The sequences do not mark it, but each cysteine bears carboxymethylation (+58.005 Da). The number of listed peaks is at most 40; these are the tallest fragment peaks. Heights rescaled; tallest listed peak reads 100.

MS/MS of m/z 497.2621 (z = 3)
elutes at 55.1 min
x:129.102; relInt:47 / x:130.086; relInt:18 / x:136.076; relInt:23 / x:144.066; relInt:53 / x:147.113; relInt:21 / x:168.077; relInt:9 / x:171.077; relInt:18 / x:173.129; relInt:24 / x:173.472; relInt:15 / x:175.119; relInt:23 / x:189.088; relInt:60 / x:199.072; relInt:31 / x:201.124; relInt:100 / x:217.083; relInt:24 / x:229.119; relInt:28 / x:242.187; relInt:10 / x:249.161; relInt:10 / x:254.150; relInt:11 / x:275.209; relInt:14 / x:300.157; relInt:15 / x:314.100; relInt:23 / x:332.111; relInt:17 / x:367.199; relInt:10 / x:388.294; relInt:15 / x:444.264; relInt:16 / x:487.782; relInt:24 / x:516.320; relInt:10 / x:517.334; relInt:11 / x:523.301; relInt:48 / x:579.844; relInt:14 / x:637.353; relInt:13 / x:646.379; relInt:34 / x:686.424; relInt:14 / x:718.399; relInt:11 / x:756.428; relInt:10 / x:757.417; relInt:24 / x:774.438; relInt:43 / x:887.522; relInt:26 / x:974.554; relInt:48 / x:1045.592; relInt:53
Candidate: DTDIASLQEELKK [99%]
Monoisotopic mass: 1488.7672 Da
Precursor error: -1.8 ppm
Explained intensity: 80%
Bonds covered: 11 of 12
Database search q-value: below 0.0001
Measured neutral mass: 1488.764 Da
Order not shown by the fragments: D1-T2
Assignments:
x:129.102; relInt:47; ion:y1-H2O+ / x:130.086; relInt:18; ion:y1-NH3+ / x:136.076; relInt:23; ion:? / x:144.066; relInt:53; ion:? / x:147.113; relInt:21; ion:y1+ / x:168.077; relInt:9; ion:? / x:171.077; relInt:18; ion:? / x:173.129; relInt:24; ion:internal-SL-CO / x:173.472; relInt:15; ion:? / x:175.119; relInt:23; ion:? / x:189.088; relInt:60; ion:a2+ / x:199.072; relInt:31; ion:b2-H2O+ / x:201.124; relInt:100; ion:internal-SL / x:217.083; relInt:24; ion:b2+ / x:229.119; relInt:28; ion:internal-DI / x:242.187; relInt:10; ion:internal-LK / x:249.161; relInt:10; ion:? / x:254.150; relInt:11; ion:? / x:275.209; relInt:14; ion:y2+ / x:300.157; relInt:15; ion:internal-DIA / x:314.100; relInt:23; ion:b3-H2O+ / x:332.111; relInt:17; ion:b3+ / x:367.199; relInt:10; ion:? / x:388.294; relInt:15; ion:y3+ / x:444.264; relInt:16; ion:y7++ / x:487.782; relInt:24; ion:y8++ / x:516.320; relInt:10; ion:? / x:517.334; relInt:11; ion:y4+ / x:523.301; relInt:48; ion:y9++ / x:579.844; relInt:14; ion:y10++ / x:637.353; relInt:13; ion:y11++ / x:646.379; relInt:34; ion:y5+ / x:686.424; relInt:14; ion:? / x:718.399; relInt:11; ion:? / x:756.428; relInt:10; ion:y6-H2O+ / x:757.417; relInt:24; ion:y6-NH3+ / x:774.438; relInt:43; ion:y6+ / x:887.522; relInt:26; ion:y7+ / x:974.554; relInt:48; ion:y8+ / x:1045.592; relInt:53; ion:y9+

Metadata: Sample species: Sus scrofa. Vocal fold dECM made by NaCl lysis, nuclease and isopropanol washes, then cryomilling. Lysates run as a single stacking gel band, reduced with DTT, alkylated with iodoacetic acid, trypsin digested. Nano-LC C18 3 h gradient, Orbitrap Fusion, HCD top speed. Sample conditions: material: vocal fold; treatment: decellularized. The protease here was trypsin. Instrument for these spectra: Orbitrap Fusion.